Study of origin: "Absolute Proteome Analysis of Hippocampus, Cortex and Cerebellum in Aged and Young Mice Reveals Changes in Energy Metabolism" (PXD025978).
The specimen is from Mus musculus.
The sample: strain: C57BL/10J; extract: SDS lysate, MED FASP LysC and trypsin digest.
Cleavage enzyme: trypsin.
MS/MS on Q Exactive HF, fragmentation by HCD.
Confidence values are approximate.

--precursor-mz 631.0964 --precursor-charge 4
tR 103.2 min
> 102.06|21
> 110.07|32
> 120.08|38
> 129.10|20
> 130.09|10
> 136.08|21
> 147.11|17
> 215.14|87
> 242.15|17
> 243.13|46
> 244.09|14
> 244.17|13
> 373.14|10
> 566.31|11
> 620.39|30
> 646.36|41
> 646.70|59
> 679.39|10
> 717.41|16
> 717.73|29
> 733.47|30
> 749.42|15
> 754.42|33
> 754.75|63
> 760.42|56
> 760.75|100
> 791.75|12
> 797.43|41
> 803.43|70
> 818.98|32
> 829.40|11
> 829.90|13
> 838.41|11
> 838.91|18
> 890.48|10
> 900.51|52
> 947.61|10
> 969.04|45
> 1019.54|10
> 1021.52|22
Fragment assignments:
760.75  y19+++ isotope
215.14  a2
803.43  y20+++
646.70  y16+++ isotope
760.42  y19+++
900.51  y15++
243.13  b2
969.04  y16++
646.36  y16+++
120.08  imm. F
818.98  y14++
110.07  imm. H
733.47  y6
620.39  y5
136.08  imm. Y
102.06  imm. E
129.10  y1-H2O
838.91  b14++ isotope
147.11  y1
717.41  y18+++
244.09  internal-EN
829.90  b14-NH3++
829.40  b14-H2O++
838.41  b14++
373.14  internal-EEN
679.39  y17+++
130.09  y1-NH3
947.61  y8
Potential peptides:
1) LEENVHYFGRTVETLLLRFGK - 99%
Formula: C116H181N31O32 | Error: +3.0 ppm | Share of listed intensity explained: 77% | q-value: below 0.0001 | Protein: Complex I assembly factor ACAD9, mitochondrial (Acad9, Q8JZN5) | Location: 505-525 | Organism: Mus musculus | Order taken from the database: F8-E13, L17-G20